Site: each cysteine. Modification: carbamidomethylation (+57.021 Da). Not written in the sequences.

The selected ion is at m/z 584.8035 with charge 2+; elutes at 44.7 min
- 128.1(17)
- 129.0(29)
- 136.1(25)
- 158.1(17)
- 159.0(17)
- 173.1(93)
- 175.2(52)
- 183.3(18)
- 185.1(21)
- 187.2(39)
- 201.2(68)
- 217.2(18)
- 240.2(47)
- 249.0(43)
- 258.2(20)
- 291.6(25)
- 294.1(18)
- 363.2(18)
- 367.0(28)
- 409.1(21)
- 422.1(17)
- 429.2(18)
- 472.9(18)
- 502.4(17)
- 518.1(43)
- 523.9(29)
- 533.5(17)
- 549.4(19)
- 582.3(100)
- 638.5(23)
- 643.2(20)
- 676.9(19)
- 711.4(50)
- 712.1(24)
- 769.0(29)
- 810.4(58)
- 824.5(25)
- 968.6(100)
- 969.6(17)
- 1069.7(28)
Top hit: VTGTVEPYFR
Assignment confidence: very high, 99%
PTMs: none
Calculated mass: 1167.5924 Da
Mass error: +0.0 ppm
Matched intensity: 52%
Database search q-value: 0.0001
Peak assignments:
175.2  y(1)
582.3  y(4)
711.4  y(5)
810.4  y(6)
968.6  y(8)
1069.7  y(9)
201.2  b(2)
258.2  b(3)
158.1  y(1)-NH3
240.2  b(3)-H2O
173.1  a(2)
136.1  imm. Y
969.6  y(8) iso1

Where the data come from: The sample was taken from Mycolicibacterium smegmatis. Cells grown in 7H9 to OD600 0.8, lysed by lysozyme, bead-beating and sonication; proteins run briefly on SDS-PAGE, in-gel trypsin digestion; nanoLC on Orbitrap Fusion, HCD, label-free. The sample: material: whole cells; medium: Middlebrook 7H9; time: mid-exponential phase (OD600 0.8); genotype: wild type. The digestion used trypsin. For these measurements the instrument was Orbitrap Fusion. Fragment tolerance: 0.5 m/z.